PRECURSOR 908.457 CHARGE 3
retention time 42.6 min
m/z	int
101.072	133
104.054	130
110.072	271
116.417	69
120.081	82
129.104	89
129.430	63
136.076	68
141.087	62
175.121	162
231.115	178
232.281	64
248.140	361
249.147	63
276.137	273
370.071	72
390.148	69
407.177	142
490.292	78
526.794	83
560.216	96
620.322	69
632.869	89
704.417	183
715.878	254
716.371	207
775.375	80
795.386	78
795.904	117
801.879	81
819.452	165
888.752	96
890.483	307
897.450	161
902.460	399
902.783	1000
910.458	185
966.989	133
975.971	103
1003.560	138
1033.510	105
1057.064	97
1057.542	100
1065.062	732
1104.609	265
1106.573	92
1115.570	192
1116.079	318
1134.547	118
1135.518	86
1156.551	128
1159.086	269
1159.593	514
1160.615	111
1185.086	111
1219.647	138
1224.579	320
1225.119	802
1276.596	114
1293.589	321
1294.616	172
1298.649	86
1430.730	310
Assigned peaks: none made
Assignment: no confident match
Observed mass: 2722.349 Da

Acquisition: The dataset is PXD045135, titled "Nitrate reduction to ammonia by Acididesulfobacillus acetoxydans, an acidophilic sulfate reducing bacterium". The sample was taken from Acididesulfobacillus acetoxydans. Sample details: strain: DSM 29876; material: cells; medium: anoxic basal medium with glycerol and yeast extract; time: mid-exponential phase; treatment: nitrate as electron acceptor (20 mM nitrate). For digestion, trypsin was used. The instrument in this experiment was Orbitrap Exploris 480; ions were fragmented by HCD.